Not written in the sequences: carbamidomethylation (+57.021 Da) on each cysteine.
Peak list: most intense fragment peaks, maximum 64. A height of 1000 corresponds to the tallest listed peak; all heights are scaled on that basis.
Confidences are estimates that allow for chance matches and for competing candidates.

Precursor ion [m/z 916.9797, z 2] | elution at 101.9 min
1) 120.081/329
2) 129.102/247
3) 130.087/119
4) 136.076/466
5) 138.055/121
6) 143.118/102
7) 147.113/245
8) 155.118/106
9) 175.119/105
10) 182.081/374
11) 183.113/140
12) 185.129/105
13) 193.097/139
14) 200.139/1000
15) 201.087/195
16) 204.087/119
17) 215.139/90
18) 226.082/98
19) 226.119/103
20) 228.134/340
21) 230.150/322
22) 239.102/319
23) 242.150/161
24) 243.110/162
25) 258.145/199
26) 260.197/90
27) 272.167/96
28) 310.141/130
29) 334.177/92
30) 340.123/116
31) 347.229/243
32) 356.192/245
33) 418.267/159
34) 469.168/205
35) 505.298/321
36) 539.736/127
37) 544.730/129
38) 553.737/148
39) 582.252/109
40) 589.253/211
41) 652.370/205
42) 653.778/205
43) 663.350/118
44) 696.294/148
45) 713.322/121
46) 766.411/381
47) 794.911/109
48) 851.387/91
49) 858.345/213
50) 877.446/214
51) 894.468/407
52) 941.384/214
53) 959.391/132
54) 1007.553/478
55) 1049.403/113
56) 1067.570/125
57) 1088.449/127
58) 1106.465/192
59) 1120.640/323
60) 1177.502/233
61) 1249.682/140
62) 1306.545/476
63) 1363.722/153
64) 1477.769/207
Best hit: NIQNNELLQNFSASLK (confidence 99%)
Molecular formula: C79H129N23O27 | Theoretical neutral mass: 1831.9428 Da | Precursor mass error: +1.1 ppm | Matched intensity: 49% | Bond coverage: 14 of 15 | Protein match: CXXC-type zinc finger protein 1 (GEV33_012019, A0A8J6H2V5) | Protein positions: 618-633 | Protein's organism: Tenebrio molitor | Precursor neutral mass: 1831.945 Da
Assigned peaks: 120.081 F immonium | 129.102 y1-H2O | 130.087 y1-NH3 | 147.113 y1 | 200.139 a2 | 228.134 b2 | 242.150 internal IQ | 243.110 internal QN | 260.197 y2 | 347.229 y3 | 356.192 b3 | 418.267 y4 | 505.298 y5 | 652.370 y6 | 696.294 b6-NH3 | 713.322 b6 | 766.411 y7 | 877.446 y8-NH3 | 894.468 y8 | 1007.553 y9 | 1120.640 y10 | 1249.682 y11 | 1363.722 y12 | 1477.769 y13

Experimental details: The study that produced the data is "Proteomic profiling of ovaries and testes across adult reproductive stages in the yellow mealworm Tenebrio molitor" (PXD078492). Sample species: Tenebrio molitor. Recorded for this sample: material: ovary; time: 1 days post-eclosion. Digested with trypsin. Spectra were recorded on Q Exactive HF using HCD fragmentation.